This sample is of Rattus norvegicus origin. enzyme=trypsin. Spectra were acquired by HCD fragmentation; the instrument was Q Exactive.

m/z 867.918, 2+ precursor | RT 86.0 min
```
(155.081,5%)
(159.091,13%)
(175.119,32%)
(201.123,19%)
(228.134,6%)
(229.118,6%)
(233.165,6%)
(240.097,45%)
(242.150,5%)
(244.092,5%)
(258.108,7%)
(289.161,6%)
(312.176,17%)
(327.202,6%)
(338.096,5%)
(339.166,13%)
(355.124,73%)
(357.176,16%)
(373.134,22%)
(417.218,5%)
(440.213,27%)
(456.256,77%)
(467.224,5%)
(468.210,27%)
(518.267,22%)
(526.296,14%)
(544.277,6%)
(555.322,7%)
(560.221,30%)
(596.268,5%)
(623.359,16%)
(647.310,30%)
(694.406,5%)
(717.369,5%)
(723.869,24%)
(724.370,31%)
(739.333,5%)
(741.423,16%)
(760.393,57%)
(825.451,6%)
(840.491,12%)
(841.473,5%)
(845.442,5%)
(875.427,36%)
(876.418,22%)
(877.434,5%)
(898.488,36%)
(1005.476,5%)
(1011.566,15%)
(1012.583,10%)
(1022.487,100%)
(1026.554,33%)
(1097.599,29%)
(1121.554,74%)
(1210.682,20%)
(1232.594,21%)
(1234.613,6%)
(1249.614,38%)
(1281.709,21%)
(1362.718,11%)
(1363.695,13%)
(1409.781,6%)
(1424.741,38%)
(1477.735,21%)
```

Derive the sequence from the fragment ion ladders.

In neutral form, the 2+ precursor at m/z 867.918 has a mass of 1733.821 Da.

The y series is read from the C-terminus and starts from water plus a proton (19.018):
y1 175.119: +156.101 = R
y2 289.161: +114.042 = N
y3 417.218: +128.057 = Q
y4 518.267: +101.049 = T
y5 647.310: +129.043 = E
y6 760.393: +113.083 = L/I
y7 875.427: +115.034 = D
y8 1022.487: +147.060 = F
y9 1121.554: +99.067 = V
y10 1249.614: +128.060 = Q
y12 1477.735: +228.121 = a gap that could be D + L/I, or E + V
End of the y ladder to MH+: 257.09 = a gap that could be E + Q

b series, read from the N-terminus, beginning at a proton (1.007):
b2 258.108: +257.101 = a gap that could be A + W, or E + Q
b3 373.134: +115.026 = D

Between the cleavages of b 373.134 and y 1249.614, by the precursor mass: 113.09 = L/I

That gives {257.101}DLQVFDLETQNR; these steps do not settle the rest. Mass does not tell L from I, so L stands for either.

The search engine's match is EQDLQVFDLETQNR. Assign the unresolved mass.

Gap 257.101 -> EQ (257.101)
Calculated mass 1733.822 Da; observed 1733.821 Da.

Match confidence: confident
Peak identities:
* 175.12 = y1
* 201.12 = internal-DL-CO
* 228.13 = internal-QV
* 229.12 = internal-DL
* 240.10 = b2-H2O
* 242.15 = internal-LQ
* 244.09 = internal-QD
* 258.11 = b2
* 289.16 = y2
* 355.12 = b3-H2O
* 357.18 = internal-QDL
* 373.13 = b3
* 417.22 = y3
* 468.21 = b4-H2O
* 518.27 = y4
* 596.27 = b5-H2O
* 647.31 = y5
* 760.39 = y6
* 875.43 = y7
* 1022.49 = y8
* 1121.55 = y9
* 1232.59 = y10-NH3
* 1249.61 = y10
* 1477.74 = y12